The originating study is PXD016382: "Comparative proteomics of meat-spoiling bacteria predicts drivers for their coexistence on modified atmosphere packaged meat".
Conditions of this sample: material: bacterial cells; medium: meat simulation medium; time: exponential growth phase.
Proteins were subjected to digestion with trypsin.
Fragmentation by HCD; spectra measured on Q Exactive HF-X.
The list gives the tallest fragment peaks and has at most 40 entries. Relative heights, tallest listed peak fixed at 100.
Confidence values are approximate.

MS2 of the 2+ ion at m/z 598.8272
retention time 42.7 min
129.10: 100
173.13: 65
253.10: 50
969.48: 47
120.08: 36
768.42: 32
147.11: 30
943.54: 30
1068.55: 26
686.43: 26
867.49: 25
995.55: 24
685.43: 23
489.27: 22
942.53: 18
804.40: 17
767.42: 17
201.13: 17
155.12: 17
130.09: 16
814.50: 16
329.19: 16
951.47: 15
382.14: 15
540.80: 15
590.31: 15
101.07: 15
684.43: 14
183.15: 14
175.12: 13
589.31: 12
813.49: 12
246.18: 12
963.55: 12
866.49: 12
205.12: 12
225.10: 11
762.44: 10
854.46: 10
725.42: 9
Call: KVDEAFNFVK (confidence 0.99)
Mods: none
Molecular formula: C56H85N13O16
Calculated monoisotopic mass: 1195.6237 Da
Intensity explained: 37%
Backbone bonds with an ion: 7 of 9
Residues the ladder does not order: A5-N7
Peak identities: 129.10 (y1-18) | 969.48 (y8) | 120.08 (imm(F)) | 147.11 (y1) | 1068.55 (y9) | 804.40 (b7) | 130.09 (y1-17) | 951.47 (b8) | 590.31 (parent-17(2+)) | 246.18 (y2) | 854.46 (y7) | 725.42 (y6)